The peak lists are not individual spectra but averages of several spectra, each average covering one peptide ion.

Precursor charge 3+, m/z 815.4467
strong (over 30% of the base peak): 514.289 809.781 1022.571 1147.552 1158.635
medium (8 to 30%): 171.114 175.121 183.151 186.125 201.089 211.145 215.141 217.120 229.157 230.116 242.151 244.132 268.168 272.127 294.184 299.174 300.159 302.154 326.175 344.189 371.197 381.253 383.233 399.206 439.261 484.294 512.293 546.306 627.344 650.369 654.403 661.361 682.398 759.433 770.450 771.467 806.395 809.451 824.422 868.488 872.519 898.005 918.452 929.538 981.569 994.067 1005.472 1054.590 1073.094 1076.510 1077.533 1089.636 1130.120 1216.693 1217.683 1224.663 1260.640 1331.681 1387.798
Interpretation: KGNTGENLLALLEGRLDNVVYR, probability 99%
Modified residues: none; Formula: C106H178N32O34; Intensity explained: 31%; Source protein: Small ribosomal subunit protein uS4 (rpsD, P0A7V8); Location: 83-104; Organism: Escherichia coli; Order not shown by the fragments: A10-E13, G14-D17, N18-Y21
Fragment ions:
ion	m/z
y1	175.121
b2	186.125
int(LEG)	300.159
y9(2+)	546.306
y5	650.369
y13(2+)	759.433
precursor-18(3+)	809.451
precursor-17(3+)	809.781
y15(2+)	872.519
b17(2+)	898.005
y16(2+)	929.538
y17(2+)	994.067
y18(2+)	1022.571
y19(2+)	1073.094
y20(2+)	1130.120
y21(2+)	1158.635

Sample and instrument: Organism(s): Escherichia coli. The method of fragmentation was HCD.